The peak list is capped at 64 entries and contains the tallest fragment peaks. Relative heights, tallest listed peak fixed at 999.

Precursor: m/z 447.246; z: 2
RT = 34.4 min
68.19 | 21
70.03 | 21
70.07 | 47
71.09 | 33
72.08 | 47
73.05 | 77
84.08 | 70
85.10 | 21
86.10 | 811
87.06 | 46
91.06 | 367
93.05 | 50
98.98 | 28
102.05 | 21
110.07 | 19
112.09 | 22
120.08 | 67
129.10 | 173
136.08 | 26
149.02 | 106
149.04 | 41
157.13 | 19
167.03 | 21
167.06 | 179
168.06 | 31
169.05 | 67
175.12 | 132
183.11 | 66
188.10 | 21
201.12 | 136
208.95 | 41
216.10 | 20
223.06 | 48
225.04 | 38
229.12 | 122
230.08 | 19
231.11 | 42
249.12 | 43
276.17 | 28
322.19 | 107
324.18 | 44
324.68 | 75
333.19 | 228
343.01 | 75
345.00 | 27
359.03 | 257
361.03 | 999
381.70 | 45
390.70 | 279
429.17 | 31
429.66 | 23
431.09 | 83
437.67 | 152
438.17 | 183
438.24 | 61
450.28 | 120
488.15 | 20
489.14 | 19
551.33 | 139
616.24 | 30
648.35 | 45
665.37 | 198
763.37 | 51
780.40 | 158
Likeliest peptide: LDNTKFR (prob. 99%)
Modified residues: none | Precursor neutral mass: 892.477 Da
Peak labels: 175.12 is y1 | 322.19 is y2 | 450.28 is y3 | 551.33 is y4 | 276.17 is y4++ | 665.37 is y5 | 333.19 is y5++ | 780.40 is y6 | 390.70 is y6++ | 229.12 is b2 | 648.35 is y5-NH3 | 324.18 is y5-H2O++ | 324.68 is y5-NH3++ | 763.37 is y6-NH3 | 381.70 is y6-H2O++ | 201.12 is a2 | 438.24 is prec-H2O++ | 188.10 is int(NT-CO) | 216.10 is int(NT) | 230.08 is int(DN) | 84.08 is K-NH3 immonium | 86.10 is L/I immonium | 87.06 is N immonium | 112.09 is R-NH3 immonium | 120.08 is F immonium

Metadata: Species listed for the study: Homo sapiens and Mus musculus. Digested with trypsin. The mass spectrometer was Q Exactive.